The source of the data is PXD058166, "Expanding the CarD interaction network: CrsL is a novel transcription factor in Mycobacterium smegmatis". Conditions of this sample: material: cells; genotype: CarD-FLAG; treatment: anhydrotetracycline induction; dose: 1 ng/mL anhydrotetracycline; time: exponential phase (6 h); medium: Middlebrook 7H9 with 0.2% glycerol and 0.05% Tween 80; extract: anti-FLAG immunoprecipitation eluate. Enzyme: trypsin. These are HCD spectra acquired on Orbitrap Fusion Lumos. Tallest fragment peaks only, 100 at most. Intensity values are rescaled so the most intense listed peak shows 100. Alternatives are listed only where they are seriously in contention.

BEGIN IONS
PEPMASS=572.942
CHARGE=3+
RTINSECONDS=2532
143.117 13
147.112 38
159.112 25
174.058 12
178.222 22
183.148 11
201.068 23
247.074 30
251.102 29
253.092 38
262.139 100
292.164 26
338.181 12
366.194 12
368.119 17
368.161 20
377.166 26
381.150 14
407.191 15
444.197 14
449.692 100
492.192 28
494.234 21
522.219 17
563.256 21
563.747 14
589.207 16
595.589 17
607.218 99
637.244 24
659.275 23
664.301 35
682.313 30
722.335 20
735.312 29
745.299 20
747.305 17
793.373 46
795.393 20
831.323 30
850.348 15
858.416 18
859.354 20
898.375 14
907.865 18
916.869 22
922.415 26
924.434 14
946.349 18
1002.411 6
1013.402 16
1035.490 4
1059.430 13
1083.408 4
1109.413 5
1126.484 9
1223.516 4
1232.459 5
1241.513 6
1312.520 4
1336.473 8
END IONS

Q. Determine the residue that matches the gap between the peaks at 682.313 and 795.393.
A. The residue matching the gap of 113.080 is leucine or isoleucine (L/I), residue mass 113.084.

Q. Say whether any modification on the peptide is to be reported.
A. Yes, this peptide has oxidation on M11.

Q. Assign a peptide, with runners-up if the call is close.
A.
* HNELSTLEAEM[Oxidation]AVEK (99%)

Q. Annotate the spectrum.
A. 147.112 = y1; 722.335 = y6; 793.373 = y7; 922.415 = y8; 1035.490 = y9; 381.150 = b3; 494.234 = b4; 682.313 = b6; 795.393 = b7; 924.434 = b8; 858.416 = y8-CH4SO; 563.256 = b5-H2O; 664.301 = b6-H2O

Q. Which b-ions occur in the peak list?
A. b3, b4, b6, b7 and b8.

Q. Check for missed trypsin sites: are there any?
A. Zero.